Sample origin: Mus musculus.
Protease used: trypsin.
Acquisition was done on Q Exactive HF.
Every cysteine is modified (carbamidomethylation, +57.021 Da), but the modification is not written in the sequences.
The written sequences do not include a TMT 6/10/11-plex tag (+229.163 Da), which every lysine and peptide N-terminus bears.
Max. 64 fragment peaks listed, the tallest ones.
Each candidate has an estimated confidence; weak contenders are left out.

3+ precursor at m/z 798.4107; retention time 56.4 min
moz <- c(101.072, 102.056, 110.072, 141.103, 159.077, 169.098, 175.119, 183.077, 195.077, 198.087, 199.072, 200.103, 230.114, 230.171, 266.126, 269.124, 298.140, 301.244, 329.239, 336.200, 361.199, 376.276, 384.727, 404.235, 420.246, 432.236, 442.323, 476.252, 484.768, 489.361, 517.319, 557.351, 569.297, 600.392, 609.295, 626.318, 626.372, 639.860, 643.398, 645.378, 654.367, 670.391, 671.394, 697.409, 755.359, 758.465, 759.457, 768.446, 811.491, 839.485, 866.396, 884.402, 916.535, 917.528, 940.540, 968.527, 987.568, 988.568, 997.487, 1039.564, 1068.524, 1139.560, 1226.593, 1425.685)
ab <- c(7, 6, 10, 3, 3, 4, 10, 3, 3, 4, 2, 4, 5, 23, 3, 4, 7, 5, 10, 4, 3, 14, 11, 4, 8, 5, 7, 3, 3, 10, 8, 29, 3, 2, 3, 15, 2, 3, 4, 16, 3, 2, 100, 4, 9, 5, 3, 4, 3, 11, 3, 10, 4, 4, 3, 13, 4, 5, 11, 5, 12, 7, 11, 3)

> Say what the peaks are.
101.072 Imm-Q, 102.056 Imm-E, 110.072 Imm-H, 141.103 int PA-28, 159.077 int SA, 169.098 int PA, 175.119 y1, 200.103 int AQ, 230.114 int SAA, 230.171 tag ion, 266.126 int GHA, 298.140 int PAE, 301.244 a1, 329.239 b1, 361.199 y2, 432.236 y3, 442.323 b2, 557.351 b3, 569.297 y4, 609.295 y5-17, 626.318 y5, 643.398 a4, 654.367 b4-17, 671.394 b4, 755.359 y6, 768.446 b5, 811.491 a6, 839.485 b6, 866.396 y7-18, 884.402 y7, 968.527 b7, 997.487 y8, 1039.564 b8, 1068.524 y9, 1139.560 y10, 1226.593 y11, 1425.685 y13

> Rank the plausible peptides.
1. VIDNPAEAQSAALEEGHAWR [0.99]

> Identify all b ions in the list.
b1, b2, b3, b4, b5, b6, b7 and b8.

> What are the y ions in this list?
y1, y2, y3, y4, y5, y6, y7, y8, y9, y10, y11 and y13.

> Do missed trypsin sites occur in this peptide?
No missed sites.

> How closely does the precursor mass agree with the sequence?
+5.4 ppm, based on a calculated m/z of 798.4064.